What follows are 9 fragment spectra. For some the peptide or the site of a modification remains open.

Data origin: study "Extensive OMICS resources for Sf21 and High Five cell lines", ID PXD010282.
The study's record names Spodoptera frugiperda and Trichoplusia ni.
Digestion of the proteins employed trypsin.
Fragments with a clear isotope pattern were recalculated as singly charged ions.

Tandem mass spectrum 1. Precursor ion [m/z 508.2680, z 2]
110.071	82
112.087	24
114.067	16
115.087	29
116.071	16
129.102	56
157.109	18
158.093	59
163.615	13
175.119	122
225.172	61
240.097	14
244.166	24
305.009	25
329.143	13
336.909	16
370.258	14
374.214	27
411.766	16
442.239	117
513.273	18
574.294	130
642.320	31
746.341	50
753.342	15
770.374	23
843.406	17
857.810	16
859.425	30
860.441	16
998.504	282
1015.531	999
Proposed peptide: RLGDAEQAR
Confidence: 0.99
Error: +0.8 ppm
Bonds covered: 7 of 8
Organism: Spodoptera frugiperda
Assigned peaks: 175.119 y1 +R; 374.214 y3 +QA; 574.294 y5 +AE; 746.341 y7 +GD; 859.425 y8 +L; 442.239 b4; 513.273 b5 +A; 642.320 b6 +E; 770.374 b7 +Q; 157.109 y1-18; 158.093 y1-17; 1015.531 p; 329.143 AEQ internal; 112.087 imm R-17

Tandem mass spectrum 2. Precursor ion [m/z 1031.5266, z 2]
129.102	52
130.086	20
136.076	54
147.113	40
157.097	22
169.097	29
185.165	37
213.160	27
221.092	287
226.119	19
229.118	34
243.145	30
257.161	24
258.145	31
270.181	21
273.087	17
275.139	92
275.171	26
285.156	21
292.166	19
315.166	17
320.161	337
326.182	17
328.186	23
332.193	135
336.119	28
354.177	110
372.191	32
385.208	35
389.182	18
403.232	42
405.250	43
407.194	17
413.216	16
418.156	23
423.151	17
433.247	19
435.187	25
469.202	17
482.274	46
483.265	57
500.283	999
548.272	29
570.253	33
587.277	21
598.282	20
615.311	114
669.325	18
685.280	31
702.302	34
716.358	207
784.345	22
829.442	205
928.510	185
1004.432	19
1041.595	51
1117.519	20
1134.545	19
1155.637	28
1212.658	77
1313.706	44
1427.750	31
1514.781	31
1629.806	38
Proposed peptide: YGVIDSNTGNIVITDPAGQK
Confidence: 0.99
Error: +0.4 ppm
Bonds covered: 18 of 19
Assigned peaks: 147.113 y1 +K; 275.171 y2 +Q; 332.193 y3 +G; 403.232 y4 +A; 500.283 y5 +P; 615.311 y6 +D; 716.358 y7 +T; 829.442 y8 +I; 928.510 y9 +V; 1041.595 y10 +I; 1155.637 y11 +N; 1212.658 y12 +G; 1313.706 y13 +T; 1427.750 y14 +N; 1514.781 y15 +S; 1629.806 y16 +D; 221.092 b2 +YG; 320.161 b3 +V; 433.247 b4 +I; 548.272 b5 +D; 1134.545 b11; 129.102 y1-18; 130.086 y1-17; 257.161 y2-18; 258.145 y2-17; 315.166 y3-17; 598.282 y6-17; 1004.432 b10-17; 1117.519 b11-17; 292.166 a3; 405.250 a4; 157.097 GV internal; 169.097 PA internal; 185.165 VI-28 internal; 213.160 VI internal; 226.119 PAG internal; 229.118 ID internal; 270.181 GVI internal; 285.156 GNI internal; 328.186 VID internal; 354.177 PAGQ internal; 385.208 GVID internal; 418.156 DSNT internal; 136.076 imm Y

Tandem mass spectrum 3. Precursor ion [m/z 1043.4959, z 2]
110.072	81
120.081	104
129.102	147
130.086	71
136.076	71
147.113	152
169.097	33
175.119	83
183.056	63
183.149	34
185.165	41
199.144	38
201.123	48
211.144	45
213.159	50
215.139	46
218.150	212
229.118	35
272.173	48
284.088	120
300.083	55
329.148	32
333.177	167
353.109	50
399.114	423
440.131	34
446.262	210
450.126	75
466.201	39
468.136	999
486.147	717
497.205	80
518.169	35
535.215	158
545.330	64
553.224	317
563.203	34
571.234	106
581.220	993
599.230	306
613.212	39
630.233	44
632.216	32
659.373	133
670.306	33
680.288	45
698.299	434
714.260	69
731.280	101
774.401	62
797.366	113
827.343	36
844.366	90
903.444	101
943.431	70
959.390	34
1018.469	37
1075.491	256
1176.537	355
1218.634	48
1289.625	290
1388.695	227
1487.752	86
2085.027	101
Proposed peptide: [-17.0265]-QGDDSIVVITGDEDNVLDAK
Confidence: 0.99
Error: +1.1 ppm
Bonds covered: 17 of 19
Assigned peaks: 147.113 y1 +K; 218.150 y2 +A; 333.177 y3 +D; 446.262 y4 +L; 545.330 y5 +V; 659.373 y6 +N; 774.401 y7 +D; 903.444 y8 +E; 1018.469 y9 +D; 1075.491 y10 +G; 1176.537 y11 +T; 1289.625 y12 +I; 1388.695 y13 +V; 1487.752 y14 +V; 284.088 b3 +[-17.0265]-QGD; 399.114 b4 +D; 486.147 b5 +S; 599.230 b6 +I; 698.299 b7 +V; 797.366 b8 +V; 129.102 y1-18; 130.086 y1-17; 201.123 y2-17; 468.136 b5-18; 581.220 b6-18; 680.288 b7-18; 571.234 a6; 670.306 a7; 185.165 IV-28 internal; 199.144 VV internal; 213.159 IV internal; 215.139 IT internal; 229.118 LD internal; 329.148 DNV internal

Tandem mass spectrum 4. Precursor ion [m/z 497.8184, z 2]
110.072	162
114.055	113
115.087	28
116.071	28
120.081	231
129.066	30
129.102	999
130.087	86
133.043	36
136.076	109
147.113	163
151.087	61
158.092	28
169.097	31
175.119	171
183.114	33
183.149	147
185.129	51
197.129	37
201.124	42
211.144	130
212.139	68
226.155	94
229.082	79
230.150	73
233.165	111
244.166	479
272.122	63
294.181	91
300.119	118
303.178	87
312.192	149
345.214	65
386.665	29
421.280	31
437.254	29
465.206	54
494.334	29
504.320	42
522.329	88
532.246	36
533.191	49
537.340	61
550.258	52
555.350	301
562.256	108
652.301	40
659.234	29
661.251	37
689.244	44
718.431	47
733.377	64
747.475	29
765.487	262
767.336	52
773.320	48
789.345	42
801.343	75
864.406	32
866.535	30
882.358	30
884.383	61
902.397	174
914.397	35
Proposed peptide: KTPLPLTPK
Confidence: 0.99
Error: -0.0 ppm
Bonds covered: 7 of 8
Assigned peaks: 147.113 y1 +K; 244.166 y2 +P; 345.214 y3 +T; 555.350 y5 +PL; 765.487 y7 +PL; 866.535 y8 +T; 230.150 b2 +KT; 537.340 b5 +PLP; 129.102 y1-18; 130.087 y1-17; 226.155 y2-18; 747.475 y7-18; 212.139 b2-18; 294.181 TPL-18 internal; 312.192 TPL internal; 421.280 PLPL internal; 522.329 PLPLT internal

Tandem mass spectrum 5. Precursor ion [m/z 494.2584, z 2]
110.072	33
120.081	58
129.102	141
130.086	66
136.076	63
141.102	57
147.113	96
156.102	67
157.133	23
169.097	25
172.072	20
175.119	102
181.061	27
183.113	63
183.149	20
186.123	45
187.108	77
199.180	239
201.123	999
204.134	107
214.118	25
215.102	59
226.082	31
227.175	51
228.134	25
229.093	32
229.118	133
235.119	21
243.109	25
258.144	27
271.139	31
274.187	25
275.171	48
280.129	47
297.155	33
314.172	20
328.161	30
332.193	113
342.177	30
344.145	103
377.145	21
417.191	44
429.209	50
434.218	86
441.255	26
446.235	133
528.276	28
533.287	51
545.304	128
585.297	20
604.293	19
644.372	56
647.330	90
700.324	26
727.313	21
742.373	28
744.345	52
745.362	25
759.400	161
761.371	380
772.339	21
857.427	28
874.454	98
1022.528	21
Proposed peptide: DIDVVNGAGK
Confidence: 0.99
Error: -1.0 ppm
Bonds covered: 8 of 9
Assigned peaks: 147.113 y1 +K; 204.134 y2 +G; 275.171 y3 +A; 332.193 y4 +G; 446.235 y5 +N; 545.304 y6 +V; 644.372 y7 +V; 759.400 y8 +D; 229.118 b2 +DI; 344.145 b3 +D; 129.102 y1-18; 130.086 y1-17; 186.123 y2-18; 187.108 y2-17; 258.144 y3-17; 429.209 y5-17; 528.276 y6-17; 742.373 y8-17; 201.123 a2; 172.072 NG internal; 214.118 VN internal; 215.102 DV internal; 243.109 NGA internal; 271.139 VNG internal; 314.172 DVV internal; 342.177 VNGA internal

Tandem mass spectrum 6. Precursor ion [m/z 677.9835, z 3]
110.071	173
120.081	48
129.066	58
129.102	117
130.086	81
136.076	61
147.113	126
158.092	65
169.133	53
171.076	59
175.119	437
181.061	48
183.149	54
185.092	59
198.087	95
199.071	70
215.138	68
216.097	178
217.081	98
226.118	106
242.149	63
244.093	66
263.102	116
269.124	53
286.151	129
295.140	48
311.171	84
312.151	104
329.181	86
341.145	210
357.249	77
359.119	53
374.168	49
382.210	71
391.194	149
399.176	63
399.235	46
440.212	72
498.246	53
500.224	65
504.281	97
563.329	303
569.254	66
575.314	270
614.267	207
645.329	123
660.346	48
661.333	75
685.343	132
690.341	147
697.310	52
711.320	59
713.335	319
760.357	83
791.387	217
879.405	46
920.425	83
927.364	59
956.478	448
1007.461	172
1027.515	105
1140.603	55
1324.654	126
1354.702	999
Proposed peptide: SQFHNVPSQSETDAISER
Confidence: 0.99
Error: -0.3 ppm
Bonds covered: 12 of 17
Assigned peaks: 175.119 y1 +R; 391.194 y3 +SE; 504.281 y4 +I; 575.314 y5 +A; 690.341 y6 +D; 791.387 y7 +T; 920.425 y8 +E; 1007.461 y9 +S; 216.097 b2 +SQ; 500.224 b4 +FH; 614.267 b5 +N; 713.335 b6 +V; 158.092 y1-17; 286.151 y2-18; 374.168 y3-17; 198.087 b2-18; 199.071 b2-17; 879.405 b8-18; 440.212 b8-18^2+; 685.343 a6; 311.171 NVP internal; 399.176 FHN internal; 498.246 FHNV internal; 110.071 imm H; 120.081 imm F

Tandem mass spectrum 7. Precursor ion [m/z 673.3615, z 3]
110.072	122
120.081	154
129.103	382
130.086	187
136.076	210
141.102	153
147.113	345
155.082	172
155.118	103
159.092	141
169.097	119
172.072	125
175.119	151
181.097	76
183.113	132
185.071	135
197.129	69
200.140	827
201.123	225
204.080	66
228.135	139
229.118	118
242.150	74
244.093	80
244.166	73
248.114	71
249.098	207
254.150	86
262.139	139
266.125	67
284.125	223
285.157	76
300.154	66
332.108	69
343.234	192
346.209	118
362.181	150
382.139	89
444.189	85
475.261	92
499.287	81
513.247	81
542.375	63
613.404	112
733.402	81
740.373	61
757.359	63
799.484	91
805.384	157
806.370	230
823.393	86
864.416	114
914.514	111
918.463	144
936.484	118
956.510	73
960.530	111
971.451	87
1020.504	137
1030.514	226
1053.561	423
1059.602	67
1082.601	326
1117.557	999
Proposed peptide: QHLLSEDLPADWAAKPVK
Confidence: 0.99
Error: -0.3 ppm
Bonds covered: 8 of 17
Assigned peaks: 147.113 y1 +K; 343.234 y3 +PV; 613.404 y6 +AAK; 799.484 y7 +W; 914.514 y8 +D; 1082.601 y10 +PA; 266.125 b2 +QH; 823.393 b7; 936.484 b8 +L; 129.103 y1-18; 130.086 y1-17; 248.114 b2-18; 249.098 b2-17; 362.181 b3-17; 805.384 b7-18; 806.370 b7-17; 918.463 b8-18; 284.125 PAD internal; 332.108 SED internal; 444.189 ADWA internal; 110.072 imm H; 159.092 imm W

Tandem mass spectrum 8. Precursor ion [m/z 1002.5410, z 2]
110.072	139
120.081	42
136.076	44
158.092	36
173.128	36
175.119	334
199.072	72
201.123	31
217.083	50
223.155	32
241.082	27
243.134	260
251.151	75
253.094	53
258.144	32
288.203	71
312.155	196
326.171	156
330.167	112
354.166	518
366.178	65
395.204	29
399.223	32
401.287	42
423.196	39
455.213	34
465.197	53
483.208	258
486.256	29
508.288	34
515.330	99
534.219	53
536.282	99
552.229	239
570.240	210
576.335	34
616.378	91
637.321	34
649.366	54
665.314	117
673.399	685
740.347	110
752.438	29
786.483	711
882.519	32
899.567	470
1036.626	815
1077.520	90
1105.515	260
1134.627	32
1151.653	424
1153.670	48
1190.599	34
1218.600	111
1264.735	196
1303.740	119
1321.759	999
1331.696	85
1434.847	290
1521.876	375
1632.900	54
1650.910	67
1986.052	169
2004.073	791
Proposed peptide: [-17.0265]-QELESLGLDHLLGTNLLR
Confidence: 0.99
Error: -0.7 ppm
Bonds covered: 16 of 17
Assigned peaks: 175.119 y1 +R; 288.203 y2 +L; 401.287 y3 +L; 515.330 y4 +N; 616.378 y5 +T; 673.399 y6 +G; 786.483 y7 +L; 899.567 y8 +L; 1036.626 y9 +H; 1151.653 y10 +D; 576.335 y10^2+; 1264.735 y11 +L; 1321.759 y12 +G; 1434.847 y13 +L; 1521.876 y14 +S; 1650.910 y15 +E; 241.082 b2 +[-17.0265]-QE; 354.166 b3 +L; 483.208 b4 +E; 570.240 b5 +S; 740.347 b7 +LG; 1105.515 b10 +LDH; 1218.600 b11 +L; 1331.696 b12 +L; 158.092 y1-17; 1134.627 y10-17; 1303.740 y12-18; 752.438 y14-18^2+; 1632.900 y15-18; 465.197 b4-18; 552.229 b5-18; 665.314 b6-18; 326.171 a3; 455.213 a4; 1077.520 a10; 1190.599 a11; 2004.073 p; 173.128 SL-28 internal; 199.072 ES-18 internal; 201.123 SL internal; 217.083 ES internal; 223.155 HL-28 internal; 243.134 EL internal; 251.151 HL internal; 253.094 DH internal; 258.144 SLG internal; 312.155 LES-18 internal; 330.167 LES internal; 366.178 LDH internal; 399.223 LGLD internal; 423.196 GLDH internal; 110.072 imm H

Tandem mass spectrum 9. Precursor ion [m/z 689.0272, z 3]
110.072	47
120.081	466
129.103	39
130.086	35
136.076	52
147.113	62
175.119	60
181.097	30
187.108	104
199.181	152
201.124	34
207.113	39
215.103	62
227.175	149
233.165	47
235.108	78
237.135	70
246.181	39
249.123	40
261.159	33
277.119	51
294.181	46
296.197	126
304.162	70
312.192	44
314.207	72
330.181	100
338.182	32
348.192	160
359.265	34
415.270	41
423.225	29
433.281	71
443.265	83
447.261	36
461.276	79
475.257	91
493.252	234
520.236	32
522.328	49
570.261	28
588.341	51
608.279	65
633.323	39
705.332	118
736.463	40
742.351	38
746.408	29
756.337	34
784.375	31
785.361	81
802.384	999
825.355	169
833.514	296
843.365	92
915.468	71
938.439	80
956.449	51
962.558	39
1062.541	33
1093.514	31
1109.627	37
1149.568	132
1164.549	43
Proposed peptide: VHTTMEGSLFEPTLYIVK
Confidence: 0.50
Alternative assignments: VHTTMEGSLFEPTLYLVK [0.50]
These differ only by I and L, which have the same mass.
Assigned peaks under the best match: 147.113 y1 +K; 246.181 y2 +V; 359.265 y3 +I; 522.328 y4 +Y; 736.463 y6 +TL; 833.514 y7 +P; 962.558 y8 +E; 1109.627 y9 +F; 237.135 b2 +VH; 338.182 b3 +T; 756.337 b7; 843.365 b8 +S; 956.449 b9 +L; 129.103 y1-18; 130.086 y1-17; 825.355 b8-18; 938.439 b9-18; 294.181 PTL-18 internal; 312.192 PTL internal; 330.181 SLF-18 internal; 348.192 SLF internal; 475.257 PTLY internal; 588.341 PTLYI internal; 110.072 imm H; 120.081 imm F; 136.076 imm Y